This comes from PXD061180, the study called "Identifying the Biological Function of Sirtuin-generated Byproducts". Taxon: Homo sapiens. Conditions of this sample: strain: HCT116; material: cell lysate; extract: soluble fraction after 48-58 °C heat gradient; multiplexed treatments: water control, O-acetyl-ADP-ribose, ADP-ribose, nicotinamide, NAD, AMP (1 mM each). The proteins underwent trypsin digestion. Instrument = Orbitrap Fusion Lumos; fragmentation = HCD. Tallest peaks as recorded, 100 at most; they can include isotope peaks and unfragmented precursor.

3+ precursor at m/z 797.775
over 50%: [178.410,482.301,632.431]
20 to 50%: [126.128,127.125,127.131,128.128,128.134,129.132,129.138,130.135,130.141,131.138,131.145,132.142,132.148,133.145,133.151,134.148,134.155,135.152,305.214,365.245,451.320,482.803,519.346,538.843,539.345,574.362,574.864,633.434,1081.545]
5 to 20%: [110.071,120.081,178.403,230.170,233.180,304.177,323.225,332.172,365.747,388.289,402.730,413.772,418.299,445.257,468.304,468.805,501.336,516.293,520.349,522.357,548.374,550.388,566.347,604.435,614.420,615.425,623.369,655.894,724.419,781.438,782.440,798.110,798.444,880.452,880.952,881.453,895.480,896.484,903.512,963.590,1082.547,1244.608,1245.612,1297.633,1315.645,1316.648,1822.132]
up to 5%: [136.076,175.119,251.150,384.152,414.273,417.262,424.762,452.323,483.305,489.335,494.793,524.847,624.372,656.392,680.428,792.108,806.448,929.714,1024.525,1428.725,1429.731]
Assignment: (tmtpro)-ITIPPHLAYGENGTGDK(tmtpro)
Probability correct: 0.99
Other contenders: none found
Backbone bonds with an ion: 14 of 16
Protein: Peptidyl-prolyl cis-trans isomerase FKBP10 (FKBP10, Q96AY3)
Organism: Homo sapiens
Interpreted peaks:
| m/z | ion |
|---|---|
| 110.071 | imm H |
| 126.128 | reporter |
| 127.125 | reporter |
| 127.131 | reporter |
| 128.128 | reporter |
| 128.134 | reporter |
| 129.132 | reporter |
| 129.138 | reporter |
| 130.135 | reporter |
| 130.141 | reporter |
| 131.138 | reporter |
| 131.145 | reporter |
| 132.142 | reporter |
| 132.148 | reporter |
| 133.145 | reporter |
| 133.151 | reporter |
| 134.148 | reporter |
| 134.155 | reporter |
| 135.152 | reporter |
| 136.076 | imm Y |
| 251.150 | internal HL |
| 305.214 | cleaved tag |
| 332.172 | internal PPH |
| 418.299 | b1 |
| 445.257 | internal IPPH |
| 451.320 | y1 |
| 452.323 | y1 iso1 |
| 482.301 | b6 2+ |
| 482.803 | b6 2+ iso1 |
| 483.305 | b6 2+ iso2 |
| 501.336 | b2-H2O |
| 516.293 | internal PPHLA |
| 519.346 | b2 |
| 520.349 | b2 iso1 |
| 538.843 | b7 2+ |
| 539.345 | b7 2+ iso1 |
| 566.347 | y2 |
| 574.362 | b8 2+ |
| 574.864 | b8 2+ iso1 |
| 604.435 | a3 |
| 614.420 | b3-H2O |
| 615.425 | b3-H2O iso1 |
| 623.369 | y3 |
| 624.372 | y3 iso1 |
| 632.431 | b3 |
| 633.434 | b3 iso1 |
| 655.894 | b9 2+ |
| 656.392 | b9 2+ iso1 |
| 724.419 | y4 |
| 781.438 | y5 |
| 782.440 | y5 iso1 |
| 792.108 | precursor-NH3 3+ |
| 880.452 | y14 2+ |
| 895.480 | y6 |
| 896.484 | y6 iso1 |
| 963.590 | b6 |
| 1024.525 | y7 |
| 1081.545 | y8 |
| 1082.547 | y8 iso1 |
| 1244.608 | y9 |
| 1245.612 | y9 iso1 |
| 1297.633 | y10-H2O |
| 1315.645 | y10 |
| 1316.648 | y10 iso1 |
| 1428.725 | y11 |
| 1429.731 | y11 iso1 |